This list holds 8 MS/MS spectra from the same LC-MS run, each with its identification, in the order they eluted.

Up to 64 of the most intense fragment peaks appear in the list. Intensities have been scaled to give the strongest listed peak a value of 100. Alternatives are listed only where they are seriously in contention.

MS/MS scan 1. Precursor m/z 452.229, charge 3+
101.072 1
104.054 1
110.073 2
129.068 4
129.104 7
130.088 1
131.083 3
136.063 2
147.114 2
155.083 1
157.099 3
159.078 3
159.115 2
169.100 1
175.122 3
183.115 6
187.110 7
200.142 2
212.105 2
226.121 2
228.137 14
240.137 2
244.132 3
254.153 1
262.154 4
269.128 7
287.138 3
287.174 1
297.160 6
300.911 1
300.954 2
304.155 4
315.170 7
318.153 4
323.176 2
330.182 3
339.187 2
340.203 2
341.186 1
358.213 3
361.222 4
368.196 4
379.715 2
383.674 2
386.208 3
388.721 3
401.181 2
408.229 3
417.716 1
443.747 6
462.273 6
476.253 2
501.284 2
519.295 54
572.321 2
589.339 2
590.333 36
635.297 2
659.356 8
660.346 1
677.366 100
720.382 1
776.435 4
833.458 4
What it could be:
* DREPHMLSGGQK	probable, 90%
Elemental formula: C55H91N19O19S; Bond coverage: 5 of 11
Ion assignments: imm Q 101.072, imm M 104.054, imm H 110.073, y(1)-H2O 129.104, y(1)-NH3 130.088, y(1) 147.114, y(3)-NH3 315.170, b(5)(2+) 318.153, b(6)(2+) 383.674, b(3) 401.181, y(5) 476.253, y(6) 589.339, b(5) 635.297, y(7) 720.382
Looks chimeric with: AGVSAGTVSR (2+, m/z 452.75): b(2) 129.068, y(1) 175.122, b(3) 228.137, y(2) 262.154, y(3) 361.222, b(5) 386.208, y(4) 462.273, y(5) 519.295, y(6) 590.333, y(7) 677.366, y(8) 776.435, y(9) 833.458

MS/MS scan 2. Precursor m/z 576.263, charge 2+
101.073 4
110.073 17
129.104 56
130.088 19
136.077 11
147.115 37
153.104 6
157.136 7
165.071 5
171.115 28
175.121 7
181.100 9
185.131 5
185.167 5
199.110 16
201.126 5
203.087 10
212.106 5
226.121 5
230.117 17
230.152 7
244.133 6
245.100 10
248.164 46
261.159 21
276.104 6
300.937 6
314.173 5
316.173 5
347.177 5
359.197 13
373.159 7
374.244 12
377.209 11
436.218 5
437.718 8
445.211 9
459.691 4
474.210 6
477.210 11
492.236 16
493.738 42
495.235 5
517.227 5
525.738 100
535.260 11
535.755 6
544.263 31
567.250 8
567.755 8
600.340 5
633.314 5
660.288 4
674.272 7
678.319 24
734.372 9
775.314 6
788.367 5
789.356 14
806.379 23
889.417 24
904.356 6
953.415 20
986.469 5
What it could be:
* TPM(+15.99)QWDETK	secure, 99%
Elemental formula: C49H74N12O18S; Bond coverage: 8 of 8
Ion assignments: imm Q 101.073, y(1)-H2O 129.104, y(1)-NH3 130.088, y(1) 147.115, a(2) 171.115, b(2)-H2O 181.100, b(2) 199.110, y(2)-H2O 230.152, int(PM(+15.99)) 245.100, y(2) 248.164, int(M(+15.99)Q) 276.104, y(3)-H2O 359.197, int(PM(+15.99)Q) 373.159, y(3) 377.209, y(7)-CH4SO(2+) 445.211, b(4) 474.210, y(7)(2+) 477.210, y(4) 492.236, y(8)-CH4SO(2+) 493.738, y(8)-NH3(2+) 517.227, y(8)(2+) 525.738, precursor-CH4SO(2+) 544.263, precursor-NH3(2+) 567.755, b(5) 660.288, int(PM(+15.99)QWD) 674.272, y(5) 678.319, b(6) 775.314, y(6)-H2O 788.367, y(6)-NH3 789.356, y(6) 806.379, y(7)-CH4SO 889.417, b(7) 904.356, y(7) 953.415, y(8)-CH4SO 986.469

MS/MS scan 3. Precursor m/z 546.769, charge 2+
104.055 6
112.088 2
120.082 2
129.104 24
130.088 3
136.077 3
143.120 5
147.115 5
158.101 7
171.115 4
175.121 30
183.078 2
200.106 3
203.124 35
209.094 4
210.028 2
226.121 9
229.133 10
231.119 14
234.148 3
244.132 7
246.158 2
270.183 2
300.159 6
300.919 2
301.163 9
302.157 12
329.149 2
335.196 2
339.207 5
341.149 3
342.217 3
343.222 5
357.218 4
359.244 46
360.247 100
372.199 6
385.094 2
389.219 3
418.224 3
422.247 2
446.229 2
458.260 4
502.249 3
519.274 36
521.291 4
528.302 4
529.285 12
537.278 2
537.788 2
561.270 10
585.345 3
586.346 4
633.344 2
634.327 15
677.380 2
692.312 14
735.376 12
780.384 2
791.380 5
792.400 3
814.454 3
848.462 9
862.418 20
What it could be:
* MVAVMGDNQK	secure, 99%
Elemental formula: C44H77N13O15S2; Bond coverage: 6 of 9
Ion assignments: imm M 104.055, y(1)-H2O 129.104, y(1)-NH3 130.088, y(1) 147.115, a(2) 203.124, b(2) 231.119, int(VAV) 270.183, b(3) 302.157, y(3) 389.219, y(5) 561.270, y(6) 692.312, y(7) 791.380, y(8) 862.418

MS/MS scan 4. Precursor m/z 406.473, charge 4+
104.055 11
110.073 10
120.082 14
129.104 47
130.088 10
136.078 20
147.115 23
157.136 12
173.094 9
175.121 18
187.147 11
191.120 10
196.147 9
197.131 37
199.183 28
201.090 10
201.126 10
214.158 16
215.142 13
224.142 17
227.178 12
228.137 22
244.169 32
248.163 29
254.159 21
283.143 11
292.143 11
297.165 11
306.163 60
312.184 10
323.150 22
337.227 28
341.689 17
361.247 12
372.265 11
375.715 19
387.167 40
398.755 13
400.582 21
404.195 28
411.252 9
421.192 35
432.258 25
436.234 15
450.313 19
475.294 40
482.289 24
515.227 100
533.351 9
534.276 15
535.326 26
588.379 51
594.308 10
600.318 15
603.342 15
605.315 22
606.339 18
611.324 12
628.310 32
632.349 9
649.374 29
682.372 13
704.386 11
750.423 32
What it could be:
* KLLENDDLAEAVHR	probable, 90%
Elemental formula: C69H115N21O24; Bond coverage: 5 of 13
Ion assignments: imm H 110.073, y(1) 175.121, y(5)-H2O(2+) 297.165, y(2) 312.184, y(6)(2+) 341.689, y(3) 411.252, y(4) 482.289, y(5)-NH3 594.308, y(6) 682.372
Looks chimeric with: RDDQIINLTK (3+, m/z 405.90): y(1) 147.115, y(2) 248.163, y(3) 361.247, b(3) 387.167, y(4) 475.294, b(4) 515.227, y(5) 588.379, b(5) 628.310

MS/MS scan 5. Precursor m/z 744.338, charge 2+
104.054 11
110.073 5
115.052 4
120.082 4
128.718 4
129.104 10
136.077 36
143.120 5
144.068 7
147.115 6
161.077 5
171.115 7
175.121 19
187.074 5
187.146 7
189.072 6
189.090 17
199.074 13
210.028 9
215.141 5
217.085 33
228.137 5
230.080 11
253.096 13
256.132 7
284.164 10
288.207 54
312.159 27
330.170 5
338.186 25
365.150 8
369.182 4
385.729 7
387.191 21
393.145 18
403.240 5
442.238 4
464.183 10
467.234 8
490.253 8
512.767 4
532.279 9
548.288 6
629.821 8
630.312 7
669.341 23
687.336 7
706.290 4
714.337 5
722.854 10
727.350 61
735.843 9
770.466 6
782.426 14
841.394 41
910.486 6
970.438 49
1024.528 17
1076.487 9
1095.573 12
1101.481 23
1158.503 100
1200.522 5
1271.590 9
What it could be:
* DTIGMENPYEYR	secure, 99%
Elemental formula: C64H94N16O23S; Bond coverage: 9 of 11
Ion assignments: imm M 104.054, imm Y 136.077, int(IG-CO) 143.120, int(GM-CO) 161.077, int(IG) 171.115, y(1) 175.121, int(TI-CO) 187.146, int(GM) 189.072, a(2) 189.090, b(2)-H2O 199.074, int(TI) 215.141, b(2) 217.085, b(3)-H2O 312.159, b(3) 330.170, y(2) 338.186, b(4)-H2O 369.182, b(4) 387.191, y(3) 467.234, y(5) 727.350, y(6) 841.394, y(7) 970.438, y(8) 1101.481, y(9) 1158.503, y(10) 1271.590

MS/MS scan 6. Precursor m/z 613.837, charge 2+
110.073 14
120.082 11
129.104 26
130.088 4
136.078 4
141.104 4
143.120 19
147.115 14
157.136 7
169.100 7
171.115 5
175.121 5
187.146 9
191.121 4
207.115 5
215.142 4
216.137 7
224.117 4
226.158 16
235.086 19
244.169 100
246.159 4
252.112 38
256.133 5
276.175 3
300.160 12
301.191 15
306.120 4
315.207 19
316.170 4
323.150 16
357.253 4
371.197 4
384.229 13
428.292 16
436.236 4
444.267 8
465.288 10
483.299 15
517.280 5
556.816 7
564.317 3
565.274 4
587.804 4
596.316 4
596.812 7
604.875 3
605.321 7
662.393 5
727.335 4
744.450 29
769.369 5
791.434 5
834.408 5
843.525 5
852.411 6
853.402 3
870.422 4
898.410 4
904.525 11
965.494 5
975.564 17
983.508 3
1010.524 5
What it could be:
* NHALEGFTLPK	secure, 99%
Elemental formula: C56H87N15O16; Bond coverage: 9 of 10
Ion assignments: imm H 110.073, imm F 120.082, y(1)-H2O 129.104, y(1)-NH3 130.088, y(1) 147.115, int(TL-CO) 187.146, int(TL) 215.142, a(2) 224.117, y(2)-H2O 226.158, b(2)-NH3 235.086, y(2) 244.169, b(2) 252.112, int(LEG) 300.160, b(3)-NH3 306.120, b(3) 323.150, y(3) 357.253, int(ALEG) 371.197, b(4) 436.236, y(10)(2+) 556.816, b(5) 565.274, precursor-NH3(2+) 605.321, y(6) 662.393, b(7) 769.369, y(7) 791.434, b(8)-H2O 852.411, b(8)-NH3 853.402, b(8) 870.422, y(8) 904.525, b(9)-H2O 965.494, y(9) 975.564, b(9) 983.508

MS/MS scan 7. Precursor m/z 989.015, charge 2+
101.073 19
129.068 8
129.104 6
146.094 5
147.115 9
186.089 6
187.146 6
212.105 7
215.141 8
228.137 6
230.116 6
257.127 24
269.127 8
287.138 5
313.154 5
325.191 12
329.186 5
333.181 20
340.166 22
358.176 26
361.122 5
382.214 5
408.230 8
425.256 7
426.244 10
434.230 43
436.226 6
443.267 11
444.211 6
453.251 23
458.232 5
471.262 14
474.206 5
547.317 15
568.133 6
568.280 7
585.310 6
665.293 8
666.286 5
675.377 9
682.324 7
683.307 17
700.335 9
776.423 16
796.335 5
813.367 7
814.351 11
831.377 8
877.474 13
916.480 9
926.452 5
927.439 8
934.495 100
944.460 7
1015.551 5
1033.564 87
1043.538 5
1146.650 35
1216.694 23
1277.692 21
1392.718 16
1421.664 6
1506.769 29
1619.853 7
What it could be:
* AGQTLNDMIVGTTQITGEK	secure, 99%
Elemental formula: C82H141N23O31S; Bond coverage: 16 of 18
Ion assignments: a(2) 101.073, b(2) 129.068, y(1)-H2O 129.104, y(1) 147.115, int(GQ) 186.089, int(TL-CO) 187.146, int(QT-H2O) 212.105, int(TL) 215.141, int(LN) 228.137, int(QT) 230.116, b(3) 257.127, int(GQT-H2O) 269.127, int(GQT) 287.138, int(TLN) 329.186, y(3) 333.181, b(4)-H2O 340.166, b(4) 358.176, int(NDM) 361.122, y(4) 434.230, a(5) 443.267, int(TLND) 444.211, b(5)-H2O 453.251, b(5) 471.262, int(LNDM) 474.206, y(5) 547.317, b(6)-NH3 568.280, b(6) 585.310, y(6) 675.377, b(7)-H2O 682.324, b(7)-NH3 683.307, b(7) 700.335, y(7) 776.423, b(8)-H2O 813.367, b(8)-NH3 814.351, b(8) 831.377, y(8) 877.474, y(9)-H2O 916.480, b(9)-H2O 926.452, b(9)-NH3 927.439, y(9) 934.495, b(9) 944.460, y(10)-H2O 1015.551, y(10) 1033.564, b(10) 1043.538, y(11) 1146.650, y(12) 1277.692, y(13) 1392.718, y(14) 1506.769, y(15) 1619.853

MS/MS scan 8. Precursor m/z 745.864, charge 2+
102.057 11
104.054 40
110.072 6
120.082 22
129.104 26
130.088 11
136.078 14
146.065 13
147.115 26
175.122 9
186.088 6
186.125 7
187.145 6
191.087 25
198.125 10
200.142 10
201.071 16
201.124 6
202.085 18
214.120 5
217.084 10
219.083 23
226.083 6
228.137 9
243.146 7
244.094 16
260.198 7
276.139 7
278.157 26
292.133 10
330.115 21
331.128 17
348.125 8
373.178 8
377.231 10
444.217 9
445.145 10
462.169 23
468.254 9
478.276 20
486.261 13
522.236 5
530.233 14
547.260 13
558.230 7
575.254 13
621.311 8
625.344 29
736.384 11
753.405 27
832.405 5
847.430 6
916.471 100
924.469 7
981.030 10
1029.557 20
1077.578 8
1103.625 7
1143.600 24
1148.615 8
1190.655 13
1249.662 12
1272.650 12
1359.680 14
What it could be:
* MSENIYQFTVMK	secure, 99%
Elemental formula: C66H103N15O20S2; Bond coverage: 10 of 11
Ion assignments: imm E 102.057, imm M 104.054, imm F 120.082, y(1)-H2O 129.104, y(1)-NH3 130.088, imm Y 136.078, y(1) 147.115, a(2) 191.087, int(NI-CO) 200.142, b(2)-H2O 201.071, int(TV) 201.124, int(SE) 217.084, b(2) 219.083, int(EN-H2O) 226.083, int(NI) 228.137, int(EN) 244.094, int(QF) 276.139, y(2) 278.157, int(YQ) 292.133, b(3)-H2O 330.115, int(SEN) 331.128, b(3) 348.125, int(SENI) 444.217, b(4)-NH3 445.145, b(4) 462.169, y(4) 478.276, a(5) 547.260, b(5)-NH3 558.230, b(5) 575.254, y(5) 625.344, y(6)-NH3 736.384, y(6) 753.405, y(7) 916.471, y(8) 1029.557, y(9) 1143.600, y(10) 1272.650, y(11) 1359.680

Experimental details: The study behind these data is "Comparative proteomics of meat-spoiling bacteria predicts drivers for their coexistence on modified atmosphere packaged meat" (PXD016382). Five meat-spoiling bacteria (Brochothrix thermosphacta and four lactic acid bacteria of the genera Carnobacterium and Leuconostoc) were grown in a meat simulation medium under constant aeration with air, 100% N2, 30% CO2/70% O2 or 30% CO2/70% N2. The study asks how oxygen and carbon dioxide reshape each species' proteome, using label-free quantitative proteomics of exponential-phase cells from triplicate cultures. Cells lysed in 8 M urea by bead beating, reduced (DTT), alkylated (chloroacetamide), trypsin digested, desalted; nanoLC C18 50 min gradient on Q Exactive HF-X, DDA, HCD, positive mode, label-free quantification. Recorded for this sample: material: bacterial cells; medium: meat simulation medium; time: exponential growth phase. Peptides were generated by digestion with trypsin. Spectra were acquired by HCD fragmentation; the instrument was Q Exactive HF-X.